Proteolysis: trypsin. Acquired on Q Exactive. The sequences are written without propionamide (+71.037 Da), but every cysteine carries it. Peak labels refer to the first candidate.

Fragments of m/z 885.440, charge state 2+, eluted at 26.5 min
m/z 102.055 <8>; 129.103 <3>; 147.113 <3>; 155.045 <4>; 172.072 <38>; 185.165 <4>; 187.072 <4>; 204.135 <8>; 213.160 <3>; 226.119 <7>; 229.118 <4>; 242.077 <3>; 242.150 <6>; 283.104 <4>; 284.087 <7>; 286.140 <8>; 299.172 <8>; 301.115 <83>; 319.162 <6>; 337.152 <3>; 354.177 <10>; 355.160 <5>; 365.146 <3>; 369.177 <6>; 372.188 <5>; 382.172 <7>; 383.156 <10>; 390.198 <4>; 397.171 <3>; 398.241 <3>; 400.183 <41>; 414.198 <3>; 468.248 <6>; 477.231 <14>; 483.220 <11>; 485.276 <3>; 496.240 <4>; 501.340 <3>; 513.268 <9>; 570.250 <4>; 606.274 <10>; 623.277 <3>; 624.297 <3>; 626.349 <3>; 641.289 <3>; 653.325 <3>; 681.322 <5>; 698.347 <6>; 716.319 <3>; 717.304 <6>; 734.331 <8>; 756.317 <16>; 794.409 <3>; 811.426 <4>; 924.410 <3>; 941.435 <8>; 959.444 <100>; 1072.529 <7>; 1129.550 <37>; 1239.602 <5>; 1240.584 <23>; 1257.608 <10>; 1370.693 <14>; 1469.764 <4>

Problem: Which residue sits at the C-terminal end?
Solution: Lysine (K)

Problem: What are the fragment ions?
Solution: imm E 102.06, y1-H2O 129.10, y1 147.11, b2-NH3 155.05, b2 172.07, int(VI-CO) 185.17, int(GE) 187.07, y2 204.14, int(VI) 213.16, int(PQ) 226.12, int(EV) 229.12, int(IQ) 242.15, b3-H2O 283.10, b3-NH3 284.09, int(GEV) 286.14, int(IQG) 299.17, b3 301.12, y3 319.16, int(PQQ) 354.18, y4-H2O 372.19, b4-H2O 382.17, b4-NH3 383.16, y4 390.20, int(VIQG) 398.24, b4 400.18, y5 477.23, int(PQQE) 483.22, a5 485.28, b5-NH3 496.24, b5 513.27, int(PQQES) 570.25, y6 606.27, b6-NH3 624.30, int(PQQESA) 641.29, b7-NH3 681.32, b7 698.35, y7-H2O 716.32, y7-NH3 717.30, y7 734.33, b8-NH3 794.41, b8 811.43, y9-H2O 941.44, y9 959.44, y10 1072.53, y11 1129.55, y12-H2O 1239.60, y12-NH3 1240.58, y12 1257.61, y13 1370.69, y14 1469.76

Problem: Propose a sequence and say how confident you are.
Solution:
  NGEVIQGLPQQESADGK - 0.99

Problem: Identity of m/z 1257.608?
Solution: Peak at m/z 1257.608, assigned y12: the last 12 residues (QGLPQQESADGK), charge 1+.

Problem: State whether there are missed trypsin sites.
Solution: None.